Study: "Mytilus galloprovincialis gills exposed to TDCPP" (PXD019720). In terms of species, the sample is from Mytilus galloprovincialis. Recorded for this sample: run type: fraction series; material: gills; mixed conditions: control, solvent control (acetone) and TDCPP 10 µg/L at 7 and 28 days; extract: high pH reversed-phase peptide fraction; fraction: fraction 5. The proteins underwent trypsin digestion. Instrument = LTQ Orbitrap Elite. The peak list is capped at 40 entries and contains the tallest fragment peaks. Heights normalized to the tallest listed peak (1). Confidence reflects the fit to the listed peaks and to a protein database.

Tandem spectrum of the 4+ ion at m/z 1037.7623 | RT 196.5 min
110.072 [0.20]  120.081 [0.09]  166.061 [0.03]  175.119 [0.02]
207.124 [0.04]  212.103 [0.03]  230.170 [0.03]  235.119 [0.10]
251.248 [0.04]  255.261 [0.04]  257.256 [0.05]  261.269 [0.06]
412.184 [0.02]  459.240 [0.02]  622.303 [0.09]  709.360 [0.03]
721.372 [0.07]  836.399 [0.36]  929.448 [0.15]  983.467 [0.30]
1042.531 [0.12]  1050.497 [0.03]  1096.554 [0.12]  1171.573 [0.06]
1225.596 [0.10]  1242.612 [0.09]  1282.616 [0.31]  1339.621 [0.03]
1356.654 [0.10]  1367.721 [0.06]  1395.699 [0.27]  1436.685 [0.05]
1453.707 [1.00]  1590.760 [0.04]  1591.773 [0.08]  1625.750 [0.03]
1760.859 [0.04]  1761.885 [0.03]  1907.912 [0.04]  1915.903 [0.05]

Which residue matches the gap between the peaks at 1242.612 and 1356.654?
The peaks are 114.042 apart, matching asparagine (N) with residue mass 114.043.

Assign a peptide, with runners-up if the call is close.
(tmt)-DNYVDFIEGLPHANTPEVFGLHPNAEIGYYTQAAR (confidence 0.99)

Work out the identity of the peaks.
110.072 is Imm-H, 120.081 is Imm-F, 175.119 is y1, 207.124 is int PH-CO, 212.103 is int PN, 230.170 is cleaved tag, 235.119 is int PH, 412.184 is int PNAE, 459.240 is b2, 622.303 is b3, 709.360 is y6, 721.372 is b4, 836.399 is b5, 929.448 is y8, 983.467 is b6, 1042.531 is y9, 1096.554 is b7, 1171.573 is y10, 1225.596 is b8, 1242.612 is y11, 1282.616 is b9, 1339.621 is y12-NH3, 1356.654 is y12, 1395.699 is b10, 1436.685 is y13-NH3, 1453.707 is y13, 1590.760 is y14, 1591.773 is y14 isotope, 1760.859 is y16